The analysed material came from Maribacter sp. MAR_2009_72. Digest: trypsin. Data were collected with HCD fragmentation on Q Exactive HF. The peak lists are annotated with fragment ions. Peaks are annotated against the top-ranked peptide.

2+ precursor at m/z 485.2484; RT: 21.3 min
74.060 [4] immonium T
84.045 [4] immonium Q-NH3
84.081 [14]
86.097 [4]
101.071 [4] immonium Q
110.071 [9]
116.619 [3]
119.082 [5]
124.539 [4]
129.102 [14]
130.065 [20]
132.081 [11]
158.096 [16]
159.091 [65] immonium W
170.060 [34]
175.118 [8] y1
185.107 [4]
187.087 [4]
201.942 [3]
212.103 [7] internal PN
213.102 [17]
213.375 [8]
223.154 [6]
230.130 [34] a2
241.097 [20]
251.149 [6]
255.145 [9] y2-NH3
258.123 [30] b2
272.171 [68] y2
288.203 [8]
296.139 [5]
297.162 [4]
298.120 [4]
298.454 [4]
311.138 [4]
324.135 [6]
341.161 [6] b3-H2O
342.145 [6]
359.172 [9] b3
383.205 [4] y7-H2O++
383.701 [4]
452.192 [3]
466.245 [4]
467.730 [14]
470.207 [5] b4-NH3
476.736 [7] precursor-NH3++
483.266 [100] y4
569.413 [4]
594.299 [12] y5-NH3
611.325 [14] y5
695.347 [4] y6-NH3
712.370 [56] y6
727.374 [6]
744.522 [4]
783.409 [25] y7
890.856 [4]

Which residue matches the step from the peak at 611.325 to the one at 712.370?
Measured gap 101.045 versus residue mass 101.048: a match to threonine (T).

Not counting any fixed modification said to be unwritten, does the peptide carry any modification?
No, none to report.

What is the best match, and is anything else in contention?
WATQPNPR
How sure: almost certain

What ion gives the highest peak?
m/z 483.266 is due to y4, that is, the last 4 residues (PNPR), charge 1+.

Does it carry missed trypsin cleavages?
None.